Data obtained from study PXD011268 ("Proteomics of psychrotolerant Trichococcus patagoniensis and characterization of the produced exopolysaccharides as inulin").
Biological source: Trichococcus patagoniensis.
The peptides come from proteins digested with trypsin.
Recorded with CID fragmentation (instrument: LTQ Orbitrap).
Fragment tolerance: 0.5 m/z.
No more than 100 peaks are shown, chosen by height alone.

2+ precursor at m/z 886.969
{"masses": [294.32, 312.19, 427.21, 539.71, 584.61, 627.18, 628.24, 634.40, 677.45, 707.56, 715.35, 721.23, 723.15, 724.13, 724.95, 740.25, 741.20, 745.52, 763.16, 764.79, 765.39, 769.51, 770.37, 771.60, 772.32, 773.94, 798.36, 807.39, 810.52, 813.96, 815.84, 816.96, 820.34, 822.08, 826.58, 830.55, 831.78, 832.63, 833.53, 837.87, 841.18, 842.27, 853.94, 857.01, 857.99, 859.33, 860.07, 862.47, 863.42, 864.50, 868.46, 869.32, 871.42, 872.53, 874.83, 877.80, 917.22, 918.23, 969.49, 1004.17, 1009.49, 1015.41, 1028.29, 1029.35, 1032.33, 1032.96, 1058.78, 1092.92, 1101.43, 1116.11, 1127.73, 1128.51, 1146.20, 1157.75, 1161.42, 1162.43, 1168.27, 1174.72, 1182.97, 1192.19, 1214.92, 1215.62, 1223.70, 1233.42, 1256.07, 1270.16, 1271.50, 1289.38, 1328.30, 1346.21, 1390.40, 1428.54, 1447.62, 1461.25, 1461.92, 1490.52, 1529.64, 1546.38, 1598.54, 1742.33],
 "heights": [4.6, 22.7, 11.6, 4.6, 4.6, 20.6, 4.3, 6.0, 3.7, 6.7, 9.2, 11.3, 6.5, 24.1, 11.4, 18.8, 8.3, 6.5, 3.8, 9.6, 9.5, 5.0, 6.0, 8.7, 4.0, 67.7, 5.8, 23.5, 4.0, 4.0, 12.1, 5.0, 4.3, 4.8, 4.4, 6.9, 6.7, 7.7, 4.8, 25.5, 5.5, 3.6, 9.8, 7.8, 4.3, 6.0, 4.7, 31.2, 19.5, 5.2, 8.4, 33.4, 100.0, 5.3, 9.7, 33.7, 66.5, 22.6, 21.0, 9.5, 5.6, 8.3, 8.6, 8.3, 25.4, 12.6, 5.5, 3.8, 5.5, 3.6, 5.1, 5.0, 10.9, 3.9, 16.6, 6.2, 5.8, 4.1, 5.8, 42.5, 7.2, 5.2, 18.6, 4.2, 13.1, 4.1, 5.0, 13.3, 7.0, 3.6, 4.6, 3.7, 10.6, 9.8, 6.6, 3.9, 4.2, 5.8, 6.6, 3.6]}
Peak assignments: 312.19 is y2; 427.21 is y3; 627.18 is y5; 740.25 is y6; 869.32 is y7; 1032.33 is y8; 1161.42 is y9; 1289.38 is y10; 1390.40 is y11; 1447.62 is y12; 773.94 is y13^2+; 1233.42 is b11; 1598.54 is b14; 1271.50 is y10-H2O; 715.35 is y12-H2O^2+; 1529.64 is y13-NH3; 764.79 is y13-H2O^2+; 1215.62 is b11-H2O; 724.13 is y12^2+ or b7-NH3; 1015.41 is b9-H2O or y8-NH3; 877.80 is parent-H2O^2+; 628.24 is y5 isotope; 1162.43 is y9 isotope
Peptide candidates:
1. LLVGTQEYELSIDHR 0.99
Modified residues: none
Calculated mass: 1771.9105 Da
Matched intensity: 32%
Protein: Uncharacterized protein YutD (C8U37_112110, A0A2T5IJ31)
Residues: 48-62
Species: Trichococcus patagoniensis
Measured neutral mass: 1771.923 Da
Residues the ladder does not order: none